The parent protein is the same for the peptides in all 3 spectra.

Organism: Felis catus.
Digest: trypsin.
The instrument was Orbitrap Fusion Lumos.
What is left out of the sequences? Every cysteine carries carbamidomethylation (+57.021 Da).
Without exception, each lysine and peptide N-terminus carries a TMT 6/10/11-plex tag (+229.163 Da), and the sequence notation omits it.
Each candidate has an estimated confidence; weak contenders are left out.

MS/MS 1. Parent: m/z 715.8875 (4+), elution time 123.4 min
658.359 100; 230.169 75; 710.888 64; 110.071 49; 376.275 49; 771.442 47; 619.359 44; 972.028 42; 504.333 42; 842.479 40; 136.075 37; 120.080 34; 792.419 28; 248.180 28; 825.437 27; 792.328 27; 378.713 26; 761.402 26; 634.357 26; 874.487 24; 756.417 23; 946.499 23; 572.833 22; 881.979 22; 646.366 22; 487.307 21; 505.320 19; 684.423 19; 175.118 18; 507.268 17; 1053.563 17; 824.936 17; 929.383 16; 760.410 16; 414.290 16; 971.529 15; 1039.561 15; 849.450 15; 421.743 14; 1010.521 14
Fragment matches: 376.275 = y1 +K, 504.333 = y2 +Q, 619.359 = y3 +D, 756.417 = y4 +H, 378.713 = y4^2, 760.410 = y8^2, 824.936 = y9^2 +E, 414.290 = b2 +AL, 658.359 = b4 +ED, 771.442 = b5 +L, 842.479 = b6 +A, 971.529 = b13^2, 487.307 = y2-NH3, 110.071 = Imm-H, 136.075 = Imm-Y, 230.169 = intact tag, 825.437 = y9^2 13C
Ranking:
  ALEDLAQELEKENYHDQK - firm

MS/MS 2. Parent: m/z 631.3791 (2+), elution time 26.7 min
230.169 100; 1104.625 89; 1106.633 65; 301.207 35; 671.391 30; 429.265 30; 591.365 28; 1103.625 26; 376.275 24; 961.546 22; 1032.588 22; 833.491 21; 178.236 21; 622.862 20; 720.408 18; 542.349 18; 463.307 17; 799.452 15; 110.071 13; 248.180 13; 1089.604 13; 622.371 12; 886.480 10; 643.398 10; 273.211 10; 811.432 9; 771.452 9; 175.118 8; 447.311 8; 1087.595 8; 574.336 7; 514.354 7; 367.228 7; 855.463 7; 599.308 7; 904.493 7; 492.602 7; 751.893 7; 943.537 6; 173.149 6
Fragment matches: 376.275 = y1 +K, 463.307 = y2 +S, 591.365 = y3 +Q, 720.408 = y4 +E, 833.491 = y5 +L, 961.546 = y6 +Q, 301.207 = b1 +A, 429.265 = b2 +Q, 542.349 = b3 +L, 671.391 = b4 +E, 799.452 = b5 +Q, 886.480 = b6 +S, 574.336 = y3-NH3, 943.537 = y6-H2O, 273.211 = a1, 514.354 = a3, 643.398 = a4, 771.452 = a5, 622.371 = precursor-H2O^2, 622.862 = precursor-NH3^2, 230.169 = intact tag
Ranking:
  AQLEQSK - firm

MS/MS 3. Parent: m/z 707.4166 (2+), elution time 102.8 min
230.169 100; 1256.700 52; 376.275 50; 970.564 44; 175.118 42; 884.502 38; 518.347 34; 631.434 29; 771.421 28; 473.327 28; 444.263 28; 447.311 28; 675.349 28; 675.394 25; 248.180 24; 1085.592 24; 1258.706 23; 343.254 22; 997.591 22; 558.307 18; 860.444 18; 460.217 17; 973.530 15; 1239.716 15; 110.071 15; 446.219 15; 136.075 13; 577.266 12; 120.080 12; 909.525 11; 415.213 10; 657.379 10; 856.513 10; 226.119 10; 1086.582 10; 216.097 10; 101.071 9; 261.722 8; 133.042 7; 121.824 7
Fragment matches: 175.118 = y1 +R, 856.513 = y7, 970.564 = y8 +N, 1085.592 = y9 +D, 444.263 = b2 +VD, 558.307 = b3 +N, 657.379 = b4 +V, 771.421 = b5 +N, 884.502 = b6 +I, 997.591 = b7 +I, 1239.716 = b9 +IE, 230.169 = intact tag
Ranking:
  VDNVNIIIER - firm

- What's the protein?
  Spectrin beta chain (SPTB, A0ABI8ABE0).